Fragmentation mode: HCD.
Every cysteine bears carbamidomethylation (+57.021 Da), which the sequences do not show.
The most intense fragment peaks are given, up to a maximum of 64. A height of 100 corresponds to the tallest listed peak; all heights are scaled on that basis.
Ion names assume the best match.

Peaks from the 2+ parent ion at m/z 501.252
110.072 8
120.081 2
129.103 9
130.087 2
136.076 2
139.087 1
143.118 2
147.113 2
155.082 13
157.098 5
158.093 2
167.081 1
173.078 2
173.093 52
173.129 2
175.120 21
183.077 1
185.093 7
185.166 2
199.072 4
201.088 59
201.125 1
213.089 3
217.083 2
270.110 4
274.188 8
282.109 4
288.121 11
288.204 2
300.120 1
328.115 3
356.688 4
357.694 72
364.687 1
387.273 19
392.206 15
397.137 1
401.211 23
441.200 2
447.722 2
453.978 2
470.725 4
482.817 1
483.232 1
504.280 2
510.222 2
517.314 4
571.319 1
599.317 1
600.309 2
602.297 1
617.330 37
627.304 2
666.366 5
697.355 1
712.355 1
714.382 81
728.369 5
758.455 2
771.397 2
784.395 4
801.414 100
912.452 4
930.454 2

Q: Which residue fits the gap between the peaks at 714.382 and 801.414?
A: The gap comes to 87.032. The residue that fits is serine (S), residue mass 87.032.

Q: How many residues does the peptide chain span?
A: It contains 9 residues.

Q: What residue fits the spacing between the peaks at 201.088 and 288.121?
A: The distance between the peaks is 87.033, which fits the residue mass of serine (S), 87.032.

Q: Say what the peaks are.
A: {"157.098": "int SP-CO", "158.093": "y1-NH3", "167.081": "int SP-H2O", "173.093": "a2", "175.120": "y1", "183.077": "b2-H2O", "185.093": "int SP", "199.072": "int ES-H2O", "201.088": "b2", "213.089": "int PD", "217.083": "int ES", "270.110": "b3-H2O", "274.188": "y2", "282.109": "int SPD-H2O", "288.121": "b3", "300.120": "int SPD", "328.115": "int PDD", "357.694": "y6²⁺", "387.273": "y3", "392.206": "y7-H2O²⁺", "401.211": "y7²⁺", "441.200": "int PDDL", "599.317": "y5-H2O", "617.330": "y5", "697.355": "y6-NH3", "714.382": "y6", "784.395": "y7-NH3", "801.414": "y7", "912.452": "y8-H2O", "930.454": "y8"}

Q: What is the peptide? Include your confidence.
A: AESPDDLVR
Estimated confidence: high

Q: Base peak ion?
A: For m/z 801.414, the assignment is y7: the last 7 residues (SPDDLVR), charge 1+.

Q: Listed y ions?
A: y1, y2, y3, y5, y6, y7 and y8.

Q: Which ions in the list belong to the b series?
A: b2 and b3.